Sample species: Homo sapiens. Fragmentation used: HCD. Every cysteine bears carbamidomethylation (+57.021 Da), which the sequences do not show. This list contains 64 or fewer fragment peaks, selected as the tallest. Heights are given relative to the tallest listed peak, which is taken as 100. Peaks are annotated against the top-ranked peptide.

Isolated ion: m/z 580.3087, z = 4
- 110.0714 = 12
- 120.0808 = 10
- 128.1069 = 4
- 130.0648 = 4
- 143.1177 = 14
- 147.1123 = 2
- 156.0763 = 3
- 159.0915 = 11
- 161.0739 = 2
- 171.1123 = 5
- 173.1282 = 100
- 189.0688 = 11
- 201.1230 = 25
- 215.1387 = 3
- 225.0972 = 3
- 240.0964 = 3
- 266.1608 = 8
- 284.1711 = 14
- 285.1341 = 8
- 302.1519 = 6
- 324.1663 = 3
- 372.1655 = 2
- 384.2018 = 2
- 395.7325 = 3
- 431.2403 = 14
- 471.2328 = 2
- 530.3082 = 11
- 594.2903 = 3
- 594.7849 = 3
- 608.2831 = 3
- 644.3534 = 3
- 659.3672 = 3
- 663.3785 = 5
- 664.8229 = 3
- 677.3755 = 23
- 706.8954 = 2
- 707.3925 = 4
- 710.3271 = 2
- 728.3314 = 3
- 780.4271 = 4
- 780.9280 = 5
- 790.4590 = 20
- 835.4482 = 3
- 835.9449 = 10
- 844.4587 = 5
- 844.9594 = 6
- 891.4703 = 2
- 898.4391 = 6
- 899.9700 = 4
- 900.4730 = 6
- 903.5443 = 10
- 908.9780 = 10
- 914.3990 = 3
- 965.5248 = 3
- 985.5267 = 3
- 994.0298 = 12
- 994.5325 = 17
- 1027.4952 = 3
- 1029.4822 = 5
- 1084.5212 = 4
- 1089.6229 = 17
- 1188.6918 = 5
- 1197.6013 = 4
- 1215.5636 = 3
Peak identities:
y1 +K: 147.1123
y2 +H: 284.1711
y3 +F: 431.2403
y4 +V: 530.3082
y5 +F: 677.3755
y6 +L: 790.4590
y6^2+: 395.7325
y7 +I: 903.5443
y8 +W: 1089.6229
y9 +V: 1188.6918
y10^2+ +H: 663.3785
y11^2+ +S: 706.8954
y12^2+ +F: 780.4271
y13^2+ +Q: 844.4587
y14^2+ +E: 908.9780
y15^2+ +L: 965.5248
y16^2+ +G: 994.0298
b2 +SL: 201.1230
y2-H2O: 266.1608
y13-H2O^2+: 835.4482
y13-NH3^2+: 835.9449
y14-H2O^2+: 899.9700
y14-NH3^2+: 900.4730
y16-NH3^2+: 985.5267
a2: 173.1282
internal GL-CO: 143.1177
internal MG-CO: 161.0739
internal GL: 171.1123
internal MG: 189.0688
internal SH: 225.0972
internal FH: 285.1341
internal LMG: 302.1519
internal SHV: 324.1663
internal FSH: 372.1655
internal VFH: 384.2018
internal FSHV: 471.2328
imm. H: 110.0714
imm. F: 120.0808
imm. W: 159.0915
y11^2+ 13C: 707.3925
y12^2+ 13C: 780.9280
y13^2+ 13C: 844.9594
y16^2+ 13C: 994.5325
Suggested sequence: SLMGLEQFSHVWILFVFHK
Confidence in the match: confident
Lower-ranked matches: n/a
Modifications: none
Precursor mass error: -1.1 ppm
Matched intensity: 87%
Backbone bonds with an ion: 17 of 18
Source protein: tRNA (adenine(37)-N6)-methyltransferase (TRMO, Q9BU70)